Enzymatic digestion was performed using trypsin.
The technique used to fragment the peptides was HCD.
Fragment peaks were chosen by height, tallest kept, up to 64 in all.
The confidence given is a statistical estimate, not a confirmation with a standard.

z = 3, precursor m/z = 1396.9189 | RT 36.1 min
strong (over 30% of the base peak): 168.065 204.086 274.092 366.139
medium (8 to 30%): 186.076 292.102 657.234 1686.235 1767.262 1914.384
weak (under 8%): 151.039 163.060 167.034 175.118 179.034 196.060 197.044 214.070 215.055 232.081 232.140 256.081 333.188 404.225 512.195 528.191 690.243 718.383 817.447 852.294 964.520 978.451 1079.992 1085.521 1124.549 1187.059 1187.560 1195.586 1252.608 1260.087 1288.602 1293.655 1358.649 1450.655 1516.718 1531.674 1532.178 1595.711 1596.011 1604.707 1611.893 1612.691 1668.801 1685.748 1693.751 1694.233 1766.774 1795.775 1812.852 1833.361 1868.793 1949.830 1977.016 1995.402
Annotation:
168.07: HexNAc-2H2O
175.12: y1
186.08: HexNAc-H2O
204.09: HexNAc
232.14: y2
274.09: NeuAc-H2O
292.10: NeuAc
333.19: y3
366.14: HexHexNAc
404.23: y4
512.20: HexHexNAcFuc
528.19: Hex2HexNAc
657.23: HexHexNAcNeuAc
718.38: y7
817.45: y8
964.52: y9
978.45: y18²⁺
1085.52: Y0²⁺
1124.55: y10
1187.06: Y1²⁺
1187.56: Y1²⁺ isotope
1195.59: y11
1260.09: Y1+Fuc²⁺
1288.60: Y2²⁺
1358.65: y12
1450.66: Y4²⁺
1516.72: y14
1531.67: Y5²⁺
1532.18: Y5²⁺ isotope
ID: ITPNNN(HexNAc3Hex6Fuc1NeuAc1)GTYAC(cam)FVSNLATGR [90%]
Modifications: an N-glycan of composition HexNAc3Hex6Fuc1NeuAc1 on N6 and carbamidomethylation on C11; Calculated monoisotopic mass: 4187.7357 Da; Bonds covered: 12 of 19; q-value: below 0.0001; Precursor neutral mass: 4187.735 Da; Order taken from the database: I1-T2, P3-N6, G7-T8, S14-L16